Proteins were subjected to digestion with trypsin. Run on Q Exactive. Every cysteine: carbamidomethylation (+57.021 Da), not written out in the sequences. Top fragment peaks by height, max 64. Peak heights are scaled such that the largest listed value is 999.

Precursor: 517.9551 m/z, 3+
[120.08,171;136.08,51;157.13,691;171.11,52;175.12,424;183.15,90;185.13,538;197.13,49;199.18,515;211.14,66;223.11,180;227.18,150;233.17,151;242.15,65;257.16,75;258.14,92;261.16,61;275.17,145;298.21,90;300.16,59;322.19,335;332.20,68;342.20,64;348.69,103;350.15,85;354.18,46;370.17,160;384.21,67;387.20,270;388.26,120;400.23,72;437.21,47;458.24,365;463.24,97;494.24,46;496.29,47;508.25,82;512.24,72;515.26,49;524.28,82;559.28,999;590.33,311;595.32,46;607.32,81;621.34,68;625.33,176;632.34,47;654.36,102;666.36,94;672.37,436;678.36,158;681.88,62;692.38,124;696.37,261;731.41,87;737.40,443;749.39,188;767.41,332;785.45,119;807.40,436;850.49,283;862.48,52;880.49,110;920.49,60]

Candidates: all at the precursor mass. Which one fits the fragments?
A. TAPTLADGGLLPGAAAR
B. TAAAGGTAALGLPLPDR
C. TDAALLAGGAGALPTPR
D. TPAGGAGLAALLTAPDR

Answer: D

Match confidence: 0.99
Identified fragments: {"175.12": "y1", "387.20": "y3", "458.24": "y4", "559.28": "y5", "672.37": "y6", "785.45": "y7", "512.24": "b7", "625.33": "b8", "696.37": "b9", "767.41": "b10", "880.49": "b11", "370.17": "y3-NH3", "654.36": "y6-H2O", "437.21": "b6-H2O", "494.24": "b7-H2O", "607.32": "b8-H2O", "678.36": "b9-H2O", "749.39": "b10-H2O", "862.48": "b11-H2O", "171.11": "a2", "242.15": "a3", "157.13": "int LA-CO", "185.13": "int LA", "298.21": "int ALL", "354.18": "int PAGGA"}
Likely co-fragmented peptide: LLDALADFR (2+, m/z 517.29): b2 227.18, y2 322.19, b3 342.20, y4 508.25, y5 621.34, y6 692.38, y7 807.40, y8 920.49